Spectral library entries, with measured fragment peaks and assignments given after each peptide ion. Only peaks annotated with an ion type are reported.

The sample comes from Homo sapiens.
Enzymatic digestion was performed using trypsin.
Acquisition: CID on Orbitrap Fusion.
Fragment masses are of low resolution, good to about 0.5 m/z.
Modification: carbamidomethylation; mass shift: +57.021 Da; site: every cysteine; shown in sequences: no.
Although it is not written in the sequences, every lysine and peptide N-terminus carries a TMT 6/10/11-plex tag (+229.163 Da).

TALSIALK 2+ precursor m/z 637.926
303.2	9	a1
331.2	22	b1
374.3	9	a2
376.3	68	y1
377.3	10	y1 M+1
402.2	47	b2
487.3	11	a3
489.4	51	y2
490.5	11	y2 M+1
515.3	52	b3
516.4	9	b3 M+1
560.4	78	y3
561.3	12	y3 M+1
584.3	10	b4-H2O
602.4	53	b4
603.4	10	b4 M+1
629.0	66	parent-H2O(2+)
673.4	33	y4
674.4	8	y4 M+1
715.4	32	b5
760.7	100	y5
786.4	50	b6
787.4	8	b6 M+1
873.5	51	y6
944.7	45	y7
ID confidence: 99%

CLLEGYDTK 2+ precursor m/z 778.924
362.2	7	a1
376.3	9	y1
390.3	21	b1
475.4	7	a2
477.4	79	y2
478.4	7	y2 M+1
503.3	22	b2
588.3	8	a3
592.3	12	y3
616.4	29	b3
617.5	4	b3 M+1
717.3	8	a4
745.3	47	b4
746.5	9	b4 M+1
755.3	11	y4
769.9	17	parent-H2O(2+)
802.6	11	b5
812.4	53	y5
923.3	8	y6-H2O
941.3	22	y6
942.4	5	y6 M+1
965.5	11	b6
1080.5	100	b7
1167.4	15	y8
1168.3	5	y8 M+1
ID confidence: 99%

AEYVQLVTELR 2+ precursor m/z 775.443
288.3	24	y2
430.3	25	b2
593.3	26	b3
692.3	30	b4
730.2	24	y6
766.6	100	parent-H2O(2+)
820.5	55	b5
933.4	46	b6
957.5	28	y8
1032.4	36	b7
1120.5	40	y9
1244.4	18	b9-H2O
1249.7	26	y10
1262.5	21	b9
ID confidence: 99%

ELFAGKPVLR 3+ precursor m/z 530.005
175.3	17	y1
484.4	19	y4
524.2	32	parent-H2O(3+)
552.9	89	b6(2+)
615.4	39	y9(2+)
619.3	9	b3
651.2	92	b8(2+)
707.6	100	b9(2+)
ID confidence: 99%

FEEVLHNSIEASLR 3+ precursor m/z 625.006
446.3	21	y4
514.0	83	y9(2+)
550.1	94	b7(2+)
575.3	44	y5
593.3	51	b8(2+)
635.3	19	b3
684.3	12	y12(2+)
714.5	33	b10(2+)
734.3	41	b4
735.3	23	b4 M+1
750.0	16	b11(2+)
775.3	52	y7
776.3	28	y7 M+1
847.3	100	b5
848.4	44	b5 M+1
889.2	74	y8
890.4	41	y8 M+1
ID confidence: 99%